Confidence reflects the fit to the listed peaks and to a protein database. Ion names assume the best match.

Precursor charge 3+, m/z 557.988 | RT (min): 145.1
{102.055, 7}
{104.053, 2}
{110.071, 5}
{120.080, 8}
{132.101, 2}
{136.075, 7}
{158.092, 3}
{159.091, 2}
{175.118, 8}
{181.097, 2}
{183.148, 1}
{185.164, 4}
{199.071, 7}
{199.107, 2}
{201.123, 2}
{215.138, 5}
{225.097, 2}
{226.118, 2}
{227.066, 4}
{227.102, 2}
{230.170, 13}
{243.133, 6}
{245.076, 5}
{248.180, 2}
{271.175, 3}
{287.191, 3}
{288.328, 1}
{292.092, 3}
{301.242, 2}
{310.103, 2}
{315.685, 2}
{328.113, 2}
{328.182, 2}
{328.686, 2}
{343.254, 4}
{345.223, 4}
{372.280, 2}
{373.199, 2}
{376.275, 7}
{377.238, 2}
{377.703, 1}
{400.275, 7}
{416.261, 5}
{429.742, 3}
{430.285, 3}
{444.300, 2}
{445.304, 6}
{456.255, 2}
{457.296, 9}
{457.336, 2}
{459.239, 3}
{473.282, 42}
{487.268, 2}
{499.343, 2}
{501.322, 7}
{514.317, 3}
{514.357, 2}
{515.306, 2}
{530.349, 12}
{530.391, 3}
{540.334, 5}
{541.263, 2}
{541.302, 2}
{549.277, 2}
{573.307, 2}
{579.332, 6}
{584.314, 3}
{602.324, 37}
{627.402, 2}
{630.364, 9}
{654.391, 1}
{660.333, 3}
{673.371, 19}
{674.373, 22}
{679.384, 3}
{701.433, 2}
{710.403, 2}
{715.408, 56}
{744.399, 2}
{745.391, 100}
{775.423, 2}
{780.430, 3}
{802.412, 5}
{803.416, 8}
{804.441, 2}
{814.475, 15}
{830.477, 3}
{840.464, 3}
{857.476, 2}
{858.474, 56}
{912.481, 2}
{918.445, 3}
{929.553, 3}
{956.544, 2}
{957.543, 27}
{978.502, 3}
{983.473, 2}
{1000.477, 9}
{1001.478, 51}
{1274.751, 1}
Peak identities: imm E (102.055); y1-NH3 (158.092); y1 (175.118); internal-LE-CO (215.138); internal-ED-H2O (227.066); cleaved tag (230.170); internal-LE (243.133); internal-ED (245.076); y2-NH3 (271.175); b1 (343.254); y3 (345.223); y4 (416.261); b2 (430.285); y5-NH3 (456.255); y5 (473.282); b3 (501.322); y6-H2O (584.314); y6 (602.324); b4 (630.364); y7 (715.408); b5 (745.391); y8 (814.475); a6 (830.477); b6-H2O (840.464); b6 (858.474); a7 (929.553); b7 (957.543)
What it could be:
1. (+229.16)-LSAEDLVLEGAGLR	0.99
Bonds covered: 12 of 13
Protein's organism: Felis catus
Residues the ladder does not order: G12-L13

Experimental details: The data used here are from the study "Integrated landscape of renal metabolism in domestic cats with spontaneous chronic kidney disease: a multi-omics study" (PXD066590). The sample comes from Felis catus. Conditions of this sample: material: kidney cortex. For digestion, trypsin was used. Data acquired on Orbitrap Fusion Lumos.